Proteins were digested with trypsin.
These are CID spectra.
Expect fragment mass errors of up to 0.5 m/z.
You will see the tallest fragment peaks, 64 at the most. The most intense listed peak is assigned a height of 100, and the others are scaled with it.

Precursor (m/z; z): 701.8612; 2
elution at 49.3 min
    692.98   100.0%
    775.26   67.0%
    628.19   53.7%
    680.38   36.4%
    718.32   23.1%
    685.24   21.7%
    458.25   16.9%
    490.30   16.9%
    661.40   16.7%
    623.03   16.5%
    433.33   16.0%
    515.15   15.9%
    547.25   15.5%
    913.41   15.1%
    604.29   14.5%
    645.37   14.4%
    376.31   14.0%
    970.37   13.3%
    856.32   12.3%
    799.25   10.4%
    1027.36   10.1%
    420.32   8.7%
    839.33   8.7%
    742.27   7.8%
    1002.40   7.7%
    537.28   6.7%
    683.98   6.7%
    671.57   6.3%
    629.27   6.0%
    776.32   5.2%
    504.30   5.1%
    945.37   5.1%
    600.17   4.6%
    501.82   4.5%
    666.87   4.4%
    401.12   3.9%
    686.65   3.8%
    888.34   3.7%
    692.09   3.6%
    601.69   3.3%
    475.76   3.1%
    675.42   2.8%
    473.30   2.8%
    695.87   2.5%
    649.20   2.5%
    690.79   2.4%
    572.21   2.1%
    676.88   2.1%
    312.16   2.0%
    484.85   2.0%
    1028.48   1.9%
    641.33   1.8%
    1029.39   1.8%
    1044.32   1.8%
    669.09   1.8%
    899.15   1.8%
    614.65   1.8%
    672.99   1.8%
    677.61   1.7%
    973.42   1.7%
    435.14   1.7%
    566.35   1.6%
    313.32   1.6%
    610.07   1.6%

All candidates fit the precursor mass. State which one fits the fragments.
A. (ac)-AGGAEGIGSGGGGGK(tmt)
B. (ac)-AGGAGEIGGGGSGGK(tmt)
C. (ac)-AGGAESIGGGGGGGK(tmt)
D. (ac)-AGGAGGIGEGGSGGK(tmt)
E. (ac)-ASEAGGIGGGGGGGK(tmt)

Select E ((ac)-ASEAGGIGGGGGGGK(tmt)).

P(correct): 99%
Matched peaks:
692.98	prec-H2O 2+
775.26	y8
628.19	b7
718.32	y7
685.24	b8
458.25	b5
490.30	y3
661.40	y6
433.33	y2
515.15	b6
547.25	y4
913.41	b12
604.29	y5
645.37	y14 2+
376.31	y1
970.37	b13
856.32	b11
799.25	b10
1027.36	b14
742.27	b9
1002.40	y11
537.28	y12 2+
629.27	b7 isotope
776.32	y8 isotope
945.37	y10
501.82	y11 2+
401.12	b4
888.34	y9
312.16	b3-H2O
1028.48	b14 isotope